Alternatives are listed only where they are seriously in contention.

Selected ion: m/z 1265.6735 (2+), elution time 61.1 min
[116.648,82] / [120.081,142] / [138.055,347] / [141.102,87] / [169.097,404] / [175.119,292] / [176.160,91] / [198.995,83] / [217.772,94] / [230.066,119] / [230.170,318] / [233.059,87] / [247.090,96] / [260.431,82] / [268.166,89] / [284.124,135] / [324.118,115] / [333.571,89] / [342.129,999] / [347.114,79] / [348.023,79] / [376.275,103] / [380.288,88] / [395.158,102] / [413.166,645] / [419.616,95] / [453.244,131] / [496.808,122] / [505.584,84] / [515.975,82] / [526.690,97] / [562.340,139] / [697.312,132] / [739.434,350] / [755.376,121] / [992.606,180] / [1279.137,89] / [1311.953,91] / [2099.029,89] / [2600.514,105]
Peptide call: [Acetyl]-SDPAVNAQLDGIISDFEALK[TMT6plex]R
How sure: highly likely, 90%
PTMs: acetylation on the N-terminus and a TMT 6/10/11-plex tag on K20
Monoisotopic mass: 2529.3278 Da
Mass error: +1.8 ppm
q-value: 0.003
Neutral mass: 2529.332 Da
Fragment annotation: 120.081 is imm. F, 141.102 is internal PA-CO, 169.097 is internal PA, 175.119 is y1, 230.170 is whole tag, 268.166 is internal PAV, 284.124 is internal DPA, 324.118 is b3-H2O, 342.129 is b3, 395.158 is b4-H2O, 413.166 is b4, 453.244 is internal PAVNA, 697.312 is b7, 739.434 is y11(2+), 992.606 is y6

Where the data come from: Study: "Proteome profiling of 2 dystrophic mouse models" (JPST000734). Species of origin: Mus musculus. Experimental condition: strain: C57BL/6 background; material: tibialis anterior muscle; health: mixed: healthy and Duchenne muscular dystrophy models; time: 16 weeks of age; multiplexed genotypes: wild type, mdx, mdx52 (3 mice each); fraction: IEF fraction 03. Digestion: trypsin. MS instrument: Q Exactive | fragmentation: HCD.